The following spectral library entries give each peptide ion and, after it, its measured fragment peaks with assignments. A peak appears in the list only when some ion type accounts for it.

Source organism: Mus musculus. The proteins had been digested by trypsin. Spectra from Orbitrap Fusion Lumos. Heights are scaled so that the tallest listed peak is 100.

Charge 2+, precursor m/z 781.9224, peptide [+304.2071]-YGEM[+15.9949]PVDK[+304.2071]
> (305.214,51) tag ion
> (312.155,4) int PVD
> (334.106,2) int GEM[+15.9949]
> (440.282,49) a1
> (451.319,100) y1
> (468.277,50) b1
> (525.298,18) b2
> (566.346,41) y2
> (626.346,27) a3
> (654.341,76) b3
> (665.415,7) y3
> (737.378,49) b4-CH4SO
> (762.466,81) y4
> (772.918,4) parent-H2O 2+
> (801.376,28) b4
> (834.431,4) b5-CH4SO
> (845.503,34) y5-CH4SO
> (898.435,2) b5
> (909.501,4) y5
> (933.499,17) b6-CH4SO
> (969.498,2) a6
> (974.547,3) y6-CH4SO
> (997.498,5) b6
> (1031.565,34) y7-CH4SO
> (1048.524,53) b7-CH4SO
> (1095.555,5) y7
> (1112.523,11) b7
Estimated probability: 99%

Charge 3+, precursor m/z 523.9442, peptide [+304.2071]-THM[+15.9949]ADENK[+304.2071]
> (110.071,28) immonium H
> (191.084,4) int M[+15.9949]A-CO
> (219.079,3) int M[+15.9949]A
> (245.076,2) int DE
> (263.158,3) b2-H2O 2+
> (305.214,20) tag ion
> (334.106,3) int M[+15.9949]AD
> (378.267,3) a1
> (406.261,31) b1
> (451.319,27) y1
> (503.235,2) b6 2+
> (515.325,54) a2
> (543.320,100) b2
> (548.335,4) y2-NH3
> (565.361,33) y2
> (626.357,31) b3-CH4SO
> (676.394,7) y3-H2O
> (690.355,40) b3
> (694.403,22) y3
> (697.393,7) b4-CH4SO
> (733.395,8) a4
> (761.392,6) b4
> (809.429,21) y4
> (812.421,46) b5-CH4SO
> (862.456,2) y5-H2O
> (876.418,21) b5
> (880.466,17) y5
> (941.462,10) b6-CH4SO
> (963.504,4) y6-CH4SO
> (1055.506,5) b7-CH4SO
> (1100.564,3) y7-CH4SO
> (1119.505,2) b7
Estimated probability: 99%

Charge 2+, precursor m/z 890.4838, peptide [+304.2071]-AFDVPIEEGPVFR
> (175.119,21) y1
> (305.160,13) y2-NH3
> (305.215,10) tag ion
> (340.187,7) int PIE
> (348.256,10) a1
> (376.252,28) b1
> (469.230,7) int PIEE
> (523.321,6) b2
> (575.329,77) y5
> (638.346,82) b3
> (704.372,24) y6
> (709.420,7) a4
> (737.416,35) b4
> (947.551,8) b6
> (1043.551,54) y9
> (1142.620,100) y10
> (1257.648,10) y11
> (1262.655,10) b9
> (1404.716,17) y12
Estimated probability: 99%